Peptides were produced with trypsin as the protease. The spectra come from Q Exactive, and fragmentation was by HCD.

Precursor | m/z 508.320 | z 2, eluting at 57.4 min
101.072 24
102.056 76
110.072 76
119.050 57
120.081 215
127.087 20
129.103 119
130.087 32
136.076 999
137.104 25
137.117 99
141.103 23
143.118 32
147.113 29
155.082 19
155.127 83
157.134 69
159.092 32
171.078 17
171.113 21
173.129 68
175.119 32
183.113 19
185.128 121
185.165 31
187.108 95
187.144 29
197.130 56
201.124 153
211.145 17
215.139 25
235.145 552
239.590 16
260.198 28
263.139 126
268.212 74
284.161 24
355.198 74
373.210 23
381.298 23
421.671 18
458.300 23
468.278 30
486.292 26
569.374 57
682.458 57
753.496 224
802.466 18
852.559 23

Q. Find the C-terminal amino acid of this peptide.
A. K, lysine.

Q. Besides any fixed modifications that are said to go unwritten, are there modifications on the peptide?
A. Yep: a heavy SILAC label on K9.

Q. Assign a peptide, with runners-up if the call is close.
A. YVALTSLLK(+8.01)
Probability correct: 99%

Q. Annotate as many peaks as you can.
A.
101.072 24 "none"
102.056 76 "none"
110.072 76 "none"
119.050 57 "none"
120.081 215 "none"
127.087 20 "none"
129.103 119 "none"
130.087 32 "none"
136.076 999 "imm Y"
137.104 25 "none"
137.117 99 "y1-H2O"
141.103 23 "none"
143.118 32 "int. VA-CO"
147.113 29 "none"
155.082 19 "none"
155.127 83 "y1"
157.134 69 "int. AL-CO"
159.092 32 "none"
171.078 17 "none"
171.113 21 "int. VA"
173.129 68 "int. SL-CO"
175.119 32 "none"
183.113 19 "int. SL-H2O"
185.128 121 "int. AL"
185.165 31 "none"
187.108 95 "none"
187.144 29 "int. LT-CO"
197.130 56 "int. LT-H2O"
201.124 153 "int. SL"
211.145 17 "none"
215.139 25 "int. LT"
235.145 552 "a2"
239.590 16 "none"
260.198 28 "none"
263.139 126 "b2"
268.212 74 "y2"
284.161 24 "none"
355.198 74 "none"
373.210 23 "int. ALTS"
381.298 23 "y3"
421.671 18 "none"
458.300 23 "none"
468.278 30 "none"
486.292 26 "none"
569.374 57 "y5"
682.458 57 "y6"
753.496 224 "y7"
802.466 18 "none"
852.559 23 "y8"

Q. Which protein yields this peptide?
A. AP-1 complex subunit gamma-1 (AP1G1, O43747, Homo sapiens), residues 326 to 334.